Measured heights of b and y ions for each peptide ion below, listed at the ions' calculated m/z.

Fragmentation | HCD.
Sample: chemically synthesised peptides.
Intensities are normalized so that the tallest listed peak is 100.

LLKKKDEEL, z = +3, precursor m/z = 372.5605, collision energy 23
132.102	30	y1+
227.175	8	b2+
363.747	5	b6++
428.269	8	b7++
445.253	16	y7++
492.790	100	b8++
501.795	57	y8++

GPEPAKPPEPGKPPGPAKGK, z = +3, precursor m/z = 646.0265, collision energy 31
147.113	8	y1+
155.081	52	b2+
204.134	17	y2+
284.124	49	b3+
327.700	9	y7++
376.227	100	y8++
440.274	7	y9++
517.311	34	y11++
557.341	10	y6+
580.309	13	b6+
641.843	15	b13++
654.393	26	y7+
678.885	59	y14++
742.933	11	y15++
751.446	90	y8+
778.451	10	y16++
826.978	80	y17++
891.499	12	y18++
903.457	46	b9+
1033.615	11	y11+
1185.626	20	b12+

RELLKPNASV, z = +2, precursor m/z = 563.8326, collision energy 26
118.086	2	y1+
205.118	6	y2+
286.151	4	b2+
369.237	3	b6++
390.198	4	y4+
399.235	7	b3+
426.259	7	b7++
461.777	52	b8++
487.251	63	y5+
505.293	67	b9++
512.319	46	b4+
615.346	10	y6+
640.414	100	b5+
737.467	3	b6+
851.510	7	b7+
970.557	4	y9+

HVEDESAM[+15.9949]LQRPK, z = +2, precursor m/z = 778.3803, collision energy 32
237.135	100	b2+
366.177	10	b3+
481.204	21	b4+
528.325	13	y4+
946.514	12	y8+
1190.583	17	y10+
1319.626	83	y11+
1418.694	11	y12+

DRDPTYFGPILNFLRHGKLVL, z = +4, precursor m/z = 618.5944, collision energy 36
132.102	10	y1+
231.170	8	y2+
242.611	1	b4++
272.135	4	b2+
293.135	5	b5++
333.719	1	y6++
344.254	1	y3+
374.667	5	b6++
387.162	23	b3+
411.769	2	y7++
437.275	1	y11+++
448.201	8	b7++
468.311	2	y8++
472.349	3	y4+
474.970	1	y12+++
476.712	7	b8++
484.215	5	b4+
507.321	84	y13+++
525.238	2	b9++
526.328	26	y14+++
529.371	5	y5+
541.845	5	y9++
575.351	4	y15+++
585.263	75	b5+
598.867	22	y10++
655.409	59	y11++
666.430	6	y6+
711.951	24	y12++
748.326	100	b6+
760.477	70	y13++
780.759	1	b20+++
788.988	79	y14++
822.531	4	y7+
862.522	25	y15++
895.394	15	b7+
935.615	3	y8+
944.054	4	y16++
952.416	21	b8+
1082.683	2	y9+
1196.726	2	y10+

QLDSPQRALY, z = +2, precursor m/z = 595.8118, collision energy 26
182.081	39	y1+
242.150	22	b2+
295.165	19	y2+
357.177	8	b3+
366.202	3	y3+
374.211	33	y6++
413.214	2	b7++
417.727	8	y7++
444.209	8	b4+
448.733	29	b8++
475.241	1	y8++
505.275	23	b9++
522.303	11	y4+
650.362	8	y5+
747.415	84	y6+
825.421	4	b7+
834.447	47	y7+
896.458	15	b8+
949.474	100	y8+
1009.543	9	b9+
1062.558	10	y9+

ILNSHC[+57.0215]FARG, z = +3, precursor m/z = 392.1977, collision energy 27
227.175	7	b2+
232.140	2	y2+
303.178	4	y3+
305.642	1	y5++
341.218	1	b3+
374.171	41	y6++
417.687	27	y7++
450.246	13	y4+
474.709	71	y8++
531.251	100	y9++
610.277	40	y5+
747.336	14	y6+
834.368	12	y7+
948.410	2	y8+

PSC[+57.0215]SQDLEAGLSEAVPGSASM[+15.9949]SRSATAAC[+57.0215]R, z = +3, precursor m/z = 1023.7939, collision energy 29
175.119	12	y1+
185.092	8	b2+
345.123	7	b3+
560.213	17	b5+
675.240	20	b6+
763.346	100	y15++
788.324	13	b7+
812.880	10	y16++
917.367	17	b8+
956.436	30	y19++
988.404	18	b9+
1041.489	31	y21++
1077.007	44	y22++
1141.529	23	y23++
1198.071	18	y24++
1255.584	14	y25++
1544.690	12	b15+

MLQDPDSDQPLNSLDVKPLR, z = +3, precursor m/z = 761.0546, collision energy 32
175.119	20	y1+
245.132	41	b2+
288.203	3	y2+
364.227	3	y6++
373.190	20	b3+
385.256	80	y3+
464.285	5	y8++
488.217	22	b4+
513.351	33	y4+
521.306	11	y9++
612.419	58	y5+
626.375	50	y11++
690.404	11	y12++
727.446	37	y6+
747.917	4	y13++
791.433	15	y14++
840.530	19	y7+
848.947	7	y15++
897.473	85	y16++
927.562	34	y8+
954.987	20	y17++
1030.415	11	b9+
1041.605	47	y9+
1154.689	11	y10+
1251.742	100	y11+
1379.801	10	y12+
1494.828	3	y13+

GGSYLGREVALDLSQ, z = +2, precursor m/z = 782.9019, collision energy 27
147.076	51	y1+
202.082	1	b3+
234.108	100	y2+
346.180	1	b7++
347.193	12	y3+
365.146	3	b4+
410.701	1	b8++
462.219	11	y4+
478.230	3	b5+
495.754	6	b10++
535.251	1	b6+
552.296	5	b11++
575.304	5	y5+
609.809	18	b12++
646.341	5	y6+
666.351	3	b13++
682.364	1	y12++
691.352	2	b7+
709.867	5	b14++
745.409	1	y7+
820.395	4	b8+
874.452	1	y8+
919.463	21	b9+
990.500	20	b10+
1030.553	1	y9+
1087.574	8	y10+
1103.584	33	b11+
1200.658	4	y11+
1218.611	46	b12+
1331.695	34	b13+
1418.727	20	b14+

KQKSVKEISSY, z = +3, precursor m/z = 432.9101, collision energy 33
182.081	100	y1+
257.161	6	b2+
269.113	22	y2+
350.229	1	b6++
385.256	3	b3+
414.751	9	b7++
471.293	10	b8++
472.288	2	b4+
514.809	9	b9++
558.325	8	b10++
571.356	7	b5+
699.451	2	b6+
828.494	5	b7+
941.578	2	b8+

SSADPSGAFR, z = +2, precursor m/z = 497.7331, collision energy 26
175.071	38	b2+
175.119	2	y1+
246.108	8	b3+
269.143	1	y5++
317.669	48	y6++
322.187	2	y2+
361.135	43	b4+
375.182	9	y7++
393.224	1	y3+
410.701	2	y8++
450.246	5	y4+
454.217	3	y9++
458.188	1	b5+
537.278	8	y5+
545.220	1	b6+
602.242	1	b7+
634.331	100	y6+
673.279	1	b8+
749.358	22	y7+
820.395	19	y8+
907.427	1	y9+

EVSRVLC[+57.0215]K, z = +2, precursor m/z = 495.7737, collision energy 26
147.113	66	y1+
229.118	19	b2+
307.143	99	y2+
381.718	13	y6++
420.228	19	y3+
422.721	2	b7++
431.252	39	y7++
472.251	14	b4+
519.296	11	y4+
571.320	15	b5+
675.397	3	y5+
684.404	100	b6+
762.429	89	y6+
844.435	77	b7+